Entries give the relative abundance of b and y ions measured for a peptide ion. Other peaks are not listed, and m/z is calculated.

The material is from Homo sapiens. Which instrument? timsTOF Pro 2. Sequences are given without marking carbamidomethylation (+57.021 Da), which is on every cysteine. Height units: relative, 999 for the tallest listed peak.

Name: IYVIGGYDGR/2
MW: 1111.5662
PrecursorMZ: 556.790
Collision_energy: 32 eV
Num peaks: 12
232.140 491 y2
277.155 629 b2
347.167 138 y3
376.223 112 b3
489.307 172 b4
510.231 228 y4
546.329 103 b5
567.252 168 y5
624.274 616 y6
737.358 999 y7
836.426 344 y8
999.489 185 y9

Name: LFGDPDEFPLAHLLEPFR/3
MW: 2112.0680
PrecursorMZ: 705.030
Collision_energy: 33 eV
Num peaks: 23
261.160 252 b2
318.181 226 b3
419.240 328 y3
433.208 435 b4
456.259 381 y7^2
491.777 236 y8^2
548.283 177 y4
548.319 166 y9^2
596.846 403 y10^2
645.288 124 b6
661.367 124 y5
670.380 392 y11^2
734.901 462 y12^2
774.451 301 y6
792.414 140 y13^2
840.941 999 y14^2
898.454 204 y15^2
911.510 210 y7
926.965 322 y16^2
982.547 247 y8
1000.499 290 y17^2
1095.631 166 y9
1192.684 54 y10

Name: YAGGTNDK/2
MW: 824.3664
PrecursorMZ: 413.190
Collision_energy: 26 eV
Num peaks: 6
262.140 508 y2
376.183 366 y3
477.230 375 y4
534.252 258 y5
591.273 999 y6
662.310 674 y7

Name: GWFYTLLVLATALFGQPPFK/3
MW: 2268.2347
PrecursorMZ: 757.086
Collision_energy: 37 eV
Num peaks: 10
244.108 587 b2
391.176 999 b3
391.234 287 y3
467.263 125 y8^2
488.287 524 y4
554.240 649 b4
616.345 599 y5
673.367 549 y6
820.435 137 y7
1106.614 325 y19^2

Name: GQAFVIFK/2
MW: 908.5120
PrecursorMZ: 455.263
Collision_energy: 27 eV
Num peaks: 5
294.181 612 y2
407.265 999 y3
506.334 287 y4
653.402 162 y5
724.439 824 y6

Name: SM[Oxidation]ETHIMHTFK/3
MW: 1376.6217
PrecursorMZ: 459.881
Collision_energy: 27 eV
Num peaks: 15
235.075 329 b2
294.181 244 y2
364.117 146 b3
388.710 609 y6^2
395.229 426 y3
457.239 731 y7^2
465.165 500 b4
492.207 317 b8^2
507.763 268 y8^2
532.288 597 y4
572.284 999 y9^2
645.802 548 y10^2
663.328 426 y5
776.412 426 y6
913.471 280 y7

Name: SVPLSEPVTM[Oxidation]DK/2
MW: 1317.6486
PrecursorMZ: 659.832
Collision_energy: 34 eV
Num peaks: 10
262.140 745 y2
284.160 745 b3
409.175 460 y3
510.223 365 y4
609.291 349 y5
706.344 999 y6
835.387 174 y7
922.419 317 y8
1035.503 602 y9
1132.555 159 y10

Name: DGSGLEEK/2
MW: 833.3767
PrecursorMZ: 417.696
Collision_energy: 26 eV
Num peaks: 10
260.088 91 b3
276.155 374 y2
317.109 108 b4
405.198 644 y3
430.193 81 b5
518.282 316 y4
559.236 69 b6
575.304 999 y5
662.336 405 y6
719.357 168 y7

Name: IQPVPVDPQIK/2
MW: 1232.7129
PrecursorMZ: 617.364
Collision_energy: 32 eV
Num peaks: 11
242.150 495 b2
260.197 250 y2
339.203 208 b3
438.271 204 b4
485.308 999 y4
600.335 324 y5
699.404 139 y6
749.419 111 b7
796.456 490 y7
846.472 92 b8
992.578 287 y9

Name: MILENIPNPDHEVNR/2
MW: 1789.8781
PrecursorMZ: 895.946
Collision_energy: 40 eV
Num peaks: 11
358.216 435 b3
487.258 644 b4
601.301 838 b5
654.332 210 y5
714.385 935 b6
866.411 999 y7
925.481 677 b8
980.454 644 y8
1077.507 999 y9
1190.591 322 y10
1433.677 370 y12

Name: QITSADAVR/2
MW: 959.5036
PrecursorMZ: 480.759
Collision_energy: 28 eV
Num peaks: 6
345.224 355 y3
460.251 638 y4
531.289 276 y5
618.321 421 y6
719.368 999 y7
786.399 158 b8

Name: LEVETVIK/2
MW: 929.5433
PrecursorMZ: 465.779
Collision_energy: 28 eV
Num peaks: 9
243.134 586 b2
260.197 257 y2
342.202 367 b3
359.265 495 y3
471.245 220 b4
572.293 275 b5
589.356 999 y5
688.424 788 y6
817.467 962 y7